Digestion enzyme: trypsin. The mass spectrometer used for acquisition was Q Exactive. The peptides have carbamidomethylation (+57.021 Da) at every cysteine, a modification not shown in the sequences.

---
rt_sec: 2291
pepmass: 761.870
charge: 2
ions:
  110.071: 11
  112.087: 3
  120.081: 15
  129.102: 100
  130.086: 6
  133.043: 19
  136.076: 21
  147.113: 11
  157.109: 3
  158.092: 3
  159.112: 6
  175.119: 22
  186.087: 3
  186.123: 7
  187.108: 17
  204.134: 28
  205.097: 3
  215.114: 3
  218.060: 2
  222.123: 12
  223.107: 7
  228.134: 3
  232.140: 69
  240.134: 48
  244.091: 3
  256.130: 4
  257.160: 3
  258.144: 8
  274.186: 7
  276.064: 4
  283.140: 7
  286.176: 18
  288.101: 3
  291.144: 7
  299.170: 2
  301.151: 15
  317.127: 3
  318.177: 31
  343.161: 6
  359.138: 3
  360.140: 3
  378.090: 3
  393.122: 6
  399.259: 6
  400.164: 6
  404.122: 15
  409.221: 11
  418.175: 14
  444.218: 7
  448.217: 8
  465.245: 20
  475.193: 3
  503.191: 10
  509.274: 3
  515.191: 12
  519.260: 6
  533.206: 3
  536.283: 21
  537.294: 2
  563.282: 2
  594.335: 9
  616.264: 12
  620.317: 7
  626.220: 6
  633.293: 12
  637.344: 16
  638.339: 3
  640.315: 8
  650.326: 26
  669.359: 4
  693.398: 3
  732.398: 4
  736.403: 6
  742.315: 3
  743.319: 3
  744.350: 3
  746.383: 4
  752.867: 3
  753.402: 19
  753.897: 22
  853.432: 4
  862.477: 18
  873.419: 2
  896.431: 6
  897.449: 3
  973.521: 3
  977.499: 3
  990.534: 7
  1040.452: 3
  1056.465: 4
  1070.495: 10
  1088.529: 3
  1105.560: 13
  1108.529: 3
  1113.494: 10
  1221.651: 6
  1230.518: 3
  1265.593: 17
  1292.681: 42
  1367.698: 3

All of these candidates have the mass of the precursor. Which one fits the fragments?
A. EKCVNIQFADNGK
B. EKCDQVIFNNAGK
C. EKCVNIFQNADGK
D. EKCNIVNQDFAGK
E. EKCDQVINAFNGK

EKCDQVINAFNGK, labeled E. b and y ions matched to peaks: 8 for A, 12 for B, 7 for C, 7 for D and 14 for E.

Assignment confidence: almost certain
Interpreted peaks: 120.081 = immonium F | 129.102 = y1-H2O+ | 130.086 = y1-NH3+ | 133.043 = immonium C(cam) | 147.113 = y1+ | 186.123 = y2-H2O+ | 187.108 = y2-NH3+ | 204.134 = y2+ | 240.134 = b2-H2O+ | 258.144 = b2+ | 299.170 = internal INA | 301.151 = y3-NH3+ | 318.177 = y3+ | 343.161 = internal DQV | 400.164 = b3-H2O+ | 404.122 = internal CDQ | 418.175 = b3+ | 448.217 = y4-NH3+ | 465.245 = y4+ | 503.191 = internal CDQV | 515.191 = b4-H2O+ | 519.260 = y5-NH3+ | 533.206 = b4+ | 536.283 = y5+ | 650.326 = y6+ | 742.315 = b6-H2O+ | 746.383 = y7-NH3+ | 752.867 = prec-H2O++ | 862.477 = y8+ | 873.419 = b7+ | 990.534 = y9+ | 1088.529 = y10-NH3+ | 1105.560 = y10+ | 1265.593 = y11+
Looks chimeric with: SVVLMSHLGRPDGR [z=2] - 175.119 = y1+ | 232.140 = y2+ | 286.176 = b3+ | 399.259 = b4+ | 444.218 = y4+ | 1292.681 = b12+